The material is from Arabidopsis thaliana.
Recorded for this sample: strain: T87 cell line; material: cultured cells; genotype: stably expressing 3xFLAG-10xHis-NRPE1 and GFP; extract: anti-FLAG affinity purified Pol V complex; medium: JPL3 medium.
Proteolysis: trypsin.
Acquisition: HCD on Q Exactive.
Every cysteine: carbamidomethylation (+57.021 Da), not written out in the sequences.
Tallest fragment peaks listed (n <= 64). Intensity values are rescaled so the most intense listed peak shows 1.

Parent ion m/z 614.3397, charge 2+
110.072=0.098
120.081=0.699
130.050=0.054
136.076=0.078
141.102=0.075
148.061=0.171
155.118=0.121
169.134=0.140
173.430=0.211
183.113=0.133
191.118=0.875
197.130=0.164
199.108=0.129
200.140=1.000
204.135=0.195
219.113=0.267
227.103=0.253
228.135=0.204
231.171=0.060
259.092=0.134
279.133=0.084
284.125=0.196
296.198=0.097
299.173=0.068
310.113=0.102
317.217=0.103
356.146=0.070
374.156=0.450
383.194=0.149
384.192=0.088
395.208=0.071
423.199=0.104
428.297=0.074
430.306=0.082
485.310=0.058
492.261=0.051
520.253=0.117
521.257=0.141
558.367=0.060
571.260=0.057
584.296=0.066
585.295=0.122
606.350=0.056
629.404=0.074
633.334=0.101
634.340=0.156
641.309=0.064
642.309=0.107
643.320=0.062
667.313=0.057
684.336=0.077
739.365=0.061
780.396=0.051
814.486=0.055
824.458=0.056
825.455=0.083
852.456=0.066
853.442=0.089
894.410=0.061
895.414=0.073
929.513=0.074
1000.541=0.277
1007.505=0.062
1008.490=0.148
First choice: NIADNAAQLIGK (confidence 0.99)
PTMs: none; Theoretical neutral mass: 1226.6619 Da; Intensity explained: 24%; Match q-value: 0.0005; Organism: Arabidopsis thaliana; Precursor neutral mass: 1226.665 Da; Cleavage: one end was not made by the enzyme; Order taken from the database: N1-I2, N5-A6, G11-K12
Fragment assignments: y2 204.135 | y3 317.217 | y4 430.306 | y5 558.367 | y6 629.404 | y8 814.486 | y9 929.513 | y10 1000.541 | b2 228.135 | b3 299.173 | y10-17(2+) 492.261 | a2 200.140